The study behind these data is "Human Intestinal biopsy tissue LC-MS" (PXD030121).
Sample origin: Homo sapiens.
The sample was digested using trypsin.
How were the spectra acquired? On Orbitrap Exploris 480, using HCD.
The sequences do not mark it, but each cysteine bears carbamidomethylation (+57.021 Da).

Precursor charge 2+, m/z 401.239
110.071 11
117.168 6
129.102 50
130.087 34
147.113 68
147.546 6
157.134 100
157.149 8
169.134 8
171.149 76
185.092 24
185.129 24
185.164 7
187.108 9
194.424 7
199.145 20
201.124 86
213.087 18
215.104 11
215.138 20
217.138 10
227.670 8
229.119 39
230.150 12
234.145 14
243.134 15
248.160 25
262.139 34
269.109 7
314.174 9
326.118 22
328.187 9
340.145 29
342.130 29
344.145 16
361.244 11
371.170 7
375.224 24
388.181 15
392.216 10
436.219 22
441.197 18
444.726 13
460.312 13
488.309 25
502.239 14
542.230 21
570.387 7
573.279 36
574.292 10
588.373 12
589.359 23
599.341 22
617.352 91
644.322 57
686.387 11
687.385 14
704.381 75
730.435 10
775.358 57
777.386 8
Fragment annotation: y1 (147.113), y2 (262.139), y3 (375.224), y4 (488.309), y5 (617.352), y6 (730.435), b2 (185.129), b3 (314.174), y1-H2O (129.102), y1-NH3 (130.087), y5-H2O (599.341), a2 (157.134)
Best candidate: ALEILDK (75%); or AIELLDK (25%)
These differ only by I and L, which have the same mass.
Precursor neutral mass: 800.463 Da